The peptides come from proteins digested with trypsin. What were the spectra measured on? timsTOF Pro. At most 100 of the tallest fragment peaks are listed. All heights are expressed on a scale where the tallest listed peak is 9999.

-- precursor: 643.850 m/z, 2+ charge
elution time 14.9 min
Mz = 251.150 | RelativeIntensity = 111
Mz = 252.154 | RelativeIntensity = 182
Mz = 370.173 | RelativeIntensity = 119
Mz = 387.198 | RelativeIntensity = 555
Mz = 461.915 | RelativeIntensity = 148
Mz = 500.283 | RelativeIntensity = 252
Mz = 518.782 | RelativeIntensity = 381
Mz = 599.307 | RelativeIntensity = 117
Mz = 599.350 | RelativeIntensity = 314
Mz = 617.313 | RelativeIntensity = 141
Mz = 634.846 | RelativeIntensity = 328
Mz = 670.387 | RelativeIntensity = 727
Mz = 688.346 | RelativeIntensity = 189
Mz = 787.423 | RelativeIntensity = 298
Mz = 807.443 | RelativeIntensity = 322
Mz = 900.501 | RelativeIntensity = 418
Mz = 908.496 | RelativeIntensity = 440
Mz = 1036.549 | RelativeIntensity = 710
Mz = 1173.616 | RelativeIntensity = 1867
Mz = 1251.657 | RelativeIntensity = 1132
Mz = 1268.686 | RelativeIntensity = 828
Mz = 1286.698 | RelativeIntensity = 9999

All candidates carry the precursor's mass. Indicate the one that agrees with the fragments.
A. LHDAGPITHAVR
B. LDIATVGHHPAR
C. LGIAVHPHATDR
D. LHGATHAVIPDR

It's D: LHGATHAVIPDR. In terms of matched b and y ions, the counts are 4 for A, 3 for B, 1 for C and 14 for D.

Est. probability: 0.99
Interpreted peaks:
- y3, 387.198
- y4, 500.283
- y5, 599.350
- y6, 670.387
- y7, 807.443
- y8, 908.496
- y10, 1036.549
- y10^2, 518.782
- y11, 1173.616
- b2, 251.150
- b6, 617.313
- b7, 688.346
- b8, 787.423
- b9, 900.501
- y3-17, 370.173
- b6-18, 599.307
- precursor-18^2, 634.846
- precursor, 1286.698